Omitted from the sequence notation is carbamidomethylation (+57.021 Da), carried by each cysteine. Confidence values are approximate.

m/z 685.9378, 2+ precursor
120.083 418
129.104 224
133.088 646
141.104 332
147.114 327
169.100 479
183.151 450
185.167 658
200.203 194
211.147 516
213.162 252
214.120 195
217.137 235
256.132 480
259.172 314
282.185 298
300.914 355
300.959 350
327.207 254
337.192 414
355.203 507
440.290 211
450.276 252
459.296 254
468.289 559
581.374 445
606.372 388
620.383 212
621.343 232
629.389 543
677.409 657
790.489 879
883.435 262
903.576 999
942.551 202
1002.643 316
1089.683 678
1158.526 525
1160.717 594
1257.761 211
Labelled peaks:
- 147.114: y1
- 459.296: y4
- 606.372: y5
- 677.409: y6
- 790.489: y7
- 903.576: y8
- 1002.643: y9
- 1089.683: y10
- 1160.717: y11
- 1257.761: y12
- 629.389: y12^2
- 211.147: b2
- 282.185: b3
- 468.289: b5
- 581.374: b6
- 129.104: y1-H2O
- 620.383: y12-H2O^2
- 450.276: b5-H2O
- 183.151: a2
- 440.290: a5
- 141.104: int PA-CO
- 169.100: int PA
- 185.167: int VI-CO
- 213.162: int VI
- 256.132: int PAS
- 355.203: int PASV
- 120.083: imm(F)
Match: IPASVILAFAQLK
Assignment confidence: fairly high, 90%
Modified residues: none; Molecular formula: C66H111N15O16; Calculated mass: 1369.8333 Da; Mass error: +20.2 ppm; Order not fixed by the main ion series: A10-L12

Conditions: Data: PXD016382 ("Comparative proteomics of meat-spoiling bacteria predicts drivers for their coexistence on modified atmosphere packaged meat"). Sample conditions: material: bacterial cells; medium: meat simulation medium; time: exponential growth phase. The digestion used trypsin. Mass spectrometer Q Exactive HF-X, fragmentation HCD.